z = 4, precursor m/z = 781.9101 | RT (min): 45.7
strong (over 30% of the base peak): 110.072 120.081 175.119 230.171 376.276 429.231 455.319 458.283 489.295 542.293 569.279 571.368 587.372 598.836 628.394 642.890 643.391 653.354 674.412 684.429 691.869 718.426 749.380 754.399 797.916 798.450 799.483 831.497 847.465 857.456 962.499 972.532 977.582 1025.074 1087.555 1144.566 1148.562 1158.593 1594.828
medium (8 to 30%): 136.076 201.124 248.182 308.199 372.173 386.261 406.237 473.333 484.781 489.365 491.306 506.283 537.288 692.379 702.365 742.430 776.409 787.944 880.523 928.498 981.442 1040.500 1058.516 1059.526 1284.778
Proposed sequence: (+229.16)-SFPLHFDENSFFAGDK(+229.16)NEAHK(+229.16)
Match confidence: 90%
PTMs: a TMT 6/10/11-plex tag on the N-terminus, a TMT 6/10/11-plex tag on K16 and a TMT 6/10/11-plex tag on K21; Chemical formula: C135[13C]12H213N32[15N]3O40; Monoisotopic mass: 3123.6023 Da; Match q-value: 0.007; Protein: ERO1-like protein alpha (Ero1a, Q8R4A1); Position in protein: 349-369; Species: Rattus norvegicus; Order not shown by the fragments: S1-L4, F6-D7, E8-F11, F12-H20
Explained peaks: 110.07: imm. H, 120.08: imm. F, 230.17: tag ion, 376.28: y1, 406.24: b5²⁺, 537.29: b7²⁺, 674.41: b4, 787.94: y10²⁺

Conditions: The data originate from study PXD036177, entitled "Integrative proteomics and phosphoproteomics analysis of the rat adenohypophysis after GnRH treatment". The sample comes from Rattus norvegicus. Experimental condition: material: adenohypophysis; multiplexed conditions: negative control and GnRH (gonadorelin) treated. Enzymatic digestion was performed using trypsin. The peptide ions were fragmented by HCD; the mass spectrometer was Q Exactive HF.